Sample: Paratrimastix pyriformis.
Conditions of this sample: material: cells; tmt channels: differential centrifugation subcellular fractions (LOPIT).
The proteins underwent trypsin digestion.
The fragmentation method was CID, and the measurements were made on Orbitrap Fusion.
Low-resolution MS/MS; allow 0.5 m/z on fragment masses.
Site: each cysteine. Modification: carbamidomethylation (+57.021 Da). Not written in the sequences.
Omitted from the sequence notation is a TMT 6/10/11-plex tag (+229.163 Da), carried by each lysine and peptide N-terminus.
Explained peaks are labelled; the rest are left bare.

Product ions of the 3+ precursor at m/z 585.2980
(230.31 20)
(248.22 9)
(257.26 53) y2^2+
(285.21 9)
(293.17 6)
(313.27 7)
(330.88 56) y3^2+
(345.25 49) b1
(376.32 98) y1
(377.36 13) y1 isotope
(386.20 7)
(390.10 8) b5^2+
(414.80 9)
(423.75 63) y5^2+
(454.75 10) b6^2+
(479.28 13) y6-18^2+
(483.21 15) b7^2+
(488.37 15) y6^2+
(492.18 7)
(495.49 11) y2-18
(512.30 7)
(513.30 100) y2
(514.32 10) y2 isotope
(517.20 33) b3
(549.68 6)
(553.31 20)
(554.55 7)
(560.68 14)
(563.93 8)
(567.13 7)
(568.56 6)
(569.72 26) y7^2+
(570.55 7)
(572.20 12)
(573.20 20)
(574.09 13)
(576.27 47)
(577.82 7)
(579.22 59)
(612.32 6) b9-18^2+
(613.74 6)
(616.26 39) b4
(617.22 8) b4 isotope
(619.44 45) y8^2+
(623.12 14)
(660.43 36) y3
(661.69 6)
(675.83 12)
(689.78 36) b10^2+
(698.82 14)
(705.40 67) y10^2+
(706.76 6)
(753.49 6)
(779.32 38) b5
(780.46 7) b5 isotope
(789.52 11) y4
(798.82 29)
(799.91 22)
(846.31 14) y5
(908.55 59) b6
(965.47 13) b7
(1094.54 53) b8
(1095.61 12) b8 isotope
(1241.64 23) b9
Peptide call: N(deam)GDVYEGEFHK (0.99)
Mods: deamidation on N1
Cleavages seen: 9 of 10
From protein: MORN motif protein (PAPYR_3775, A0ABQ8UNL6)
Protein positions: 453-463
Species: Paratrimastix pyriformis
Neutral mass: 1752.872 Da